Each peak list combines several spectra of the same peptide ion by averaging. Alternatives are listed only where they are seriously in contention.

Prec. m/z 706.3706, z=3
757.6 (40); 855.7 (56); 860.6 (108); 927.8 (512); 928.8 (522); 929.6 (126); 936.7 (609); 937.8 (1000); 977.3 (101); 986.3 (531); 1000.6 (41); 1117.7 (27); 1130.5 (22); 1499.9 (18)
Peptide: DKEIEQEKEKEEVKEVK
Certainty: probable, 90%
PTMs: none
Share of listed intensity explained: 79%
Backbone bonds with an ion: 5 of 16
Residues whose order the peaks leave open: D1-K2, E3-K8, E9-K10, E11-E15
Fragment ions:
757.6 (40) unassigned; 855.7 (56) unassigned; 860.6 (108) y7; 927.8 (512) unassigned; 928.8 (522) y15-H2O 2+; 929.6 (126) unassigned; 936.7 (609) b15 2+; 937.8 (1000) y15 2+; 977.3 (101) b16-H2O 2+; 986.3 (531) b16 2+; 1000.6 (41) b8; 1117.7 (27) y9; 1130.5 (22) unassigned; 1499.9 (18) unassigned

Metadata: The sample under study is from Plasmodium falciparum. Tandem mass spectra were obtained by CID. Fragment tolerance: 0.5 m/z.